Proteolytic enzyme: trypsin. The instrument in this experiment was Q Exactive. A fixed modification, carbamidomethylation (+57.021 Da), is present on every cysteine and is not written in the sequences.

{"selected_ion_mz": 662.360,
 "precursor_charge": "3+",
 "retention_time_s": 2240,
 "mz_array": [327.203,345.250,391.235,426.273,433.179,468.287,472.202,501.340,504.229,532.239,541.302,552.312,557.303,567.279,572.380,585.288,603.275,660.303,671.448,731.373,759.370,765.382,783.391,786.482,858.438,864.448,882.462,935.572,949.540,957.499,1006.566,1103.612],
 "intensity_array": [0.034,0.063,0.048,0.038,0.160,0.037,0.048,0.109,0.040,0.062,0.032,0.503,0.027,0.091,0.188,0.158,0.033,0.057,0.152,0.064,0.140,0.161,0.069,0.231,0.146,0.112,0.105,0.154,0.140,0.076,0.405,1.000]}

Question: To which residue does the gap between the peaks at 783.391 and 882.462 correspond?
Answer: The separation is 99.071, consistent with valine (V) at residue mass 99.068.

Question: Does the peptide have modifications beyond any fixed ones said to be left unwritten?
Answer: None.

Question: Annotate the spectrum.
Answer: y3 = 345.25, y5 = 501.34, y6 = 572.38, y7 = 671.45, y8 = 786.48, y9 = 949.54, y10 = 1006.57, y11 = 1103.61, y11²⁺ = 552.31, b5 = 472.20, b6 = 585.29, b8 = 783.39, b9 = 882.46, b6-H2O = 567.28, b8-H2O = 765.38, b9-H2O = 864.45, VAGV internal = 327.20, PGYDV internal = 532.24

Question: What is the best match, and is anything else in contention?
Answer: ATDSPLPTVPGYDVAGVVVK
Assignment confidence: 0.99